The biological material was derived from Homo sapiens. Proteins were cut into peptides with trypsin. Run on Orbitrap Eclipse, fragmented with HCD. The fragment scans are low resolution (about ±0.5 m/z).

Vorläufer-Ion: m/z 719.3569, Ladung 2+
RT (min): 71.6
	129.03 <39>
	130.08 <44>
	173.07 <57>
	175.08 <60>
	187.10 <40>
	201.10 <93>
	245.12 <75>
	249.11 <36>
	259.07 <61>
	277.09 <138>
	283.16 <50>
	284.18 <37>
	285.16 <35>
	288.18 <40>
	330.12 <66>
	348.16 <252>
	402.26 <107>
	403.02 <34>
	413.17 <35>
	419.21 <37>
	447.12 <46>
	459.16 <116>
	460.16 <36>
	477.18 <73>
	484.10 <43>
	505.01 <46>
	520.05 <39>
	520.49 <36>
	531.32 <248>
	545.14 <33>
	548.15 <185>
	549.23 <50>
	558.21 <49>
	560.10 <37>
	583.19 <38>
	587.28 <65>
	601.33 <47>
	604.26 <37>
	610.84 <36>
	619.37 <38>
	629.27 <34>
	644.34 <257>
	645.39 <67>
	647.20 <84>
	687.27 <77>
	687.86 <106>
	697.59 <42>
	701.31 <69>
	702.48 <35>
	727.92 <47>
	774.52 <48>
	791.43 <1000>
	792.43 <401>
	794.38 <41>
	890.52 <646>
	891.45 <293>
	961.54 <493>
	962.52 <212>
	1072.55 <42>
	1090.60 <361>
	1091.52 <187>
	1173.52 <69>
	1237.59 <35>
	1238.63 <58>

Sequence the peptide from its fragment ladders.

The precursor m/z of 719.3569 at charge 2+ translates to a neutral mass of 1436.699 Da.

Stepping through the y ions from the C-terminus, beginning from water plus a proton (19.018):
y1 175.08: +156.06 = R
y2 288.18: +113.10 = L/I
y3 402.26: +114.08 = N
y4 531.32: +129.06 = E
y5 644.34: +113.02 = L/I
y6 791.43: +147.09 = F
y7 890.52: +99.09 = V
y8 961.54: +71.02 = A
y9 1090.60: +129.06 = E
y10 1237.59: +146.99 = tentatively F, or M(+15.99)
The last y ion falls 200.12 short of MH+, which corresponds to a gap (could be A + E, or C + P, or L/I + S, or T + V, in either order)

The b series goes from the N-terminus, and its starting value is a proton (1.007):
b2 201.10: +200.09 = a gap (could be A + E, or C + P, or L/I + S, or T + V, in either order)
b3 348.16: +147.06 = tentatively F, or M(+15.99)
b4 477.18: +129.02 = E
b5 548.15: +70.97 = A
b6 647.20: +99.05 = V
b7 794.38: +147.18 = F

Partial sequence: <200.09><147.06>EAVFLENLR. Any L could be I.

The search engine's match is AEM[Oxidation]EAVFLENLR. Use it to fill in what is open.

200.09 = AE (calculated 200.080)
147.06 = M[Oxidation] (calculated 147.035)
Total: 1436.697 Da calculated, 1436.699 Da from the precursor.

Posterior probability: 0.99
Identified fragments: 791.43: y(6), 890.52: y(7), 961.54: y(8), 792.43: y(6) 13C, 1090.60: y(9), 891.45: y(7) 13C, 644.34: y(5), 348.16: b(3), 531.32: y(4), 962.52: y(8) 13C, 1091.52: y(9) 13C, 548.15: b(5), 459.16: b(4)-18, 402.26: y(3), 201.10: b(2), 647.20: b(6), 477.18: b(4), 645.39: y(5) 13C, 330.12: b(3)-18, 175.08: y(1), 173.07: a(2), 549.23: b(5) 13C, 774.52: y(6)-17, 1072.55: y(9)-18, 794.38: b(7), 288.18: y(2), 1237.59: y(10), 629.27: b(6)-18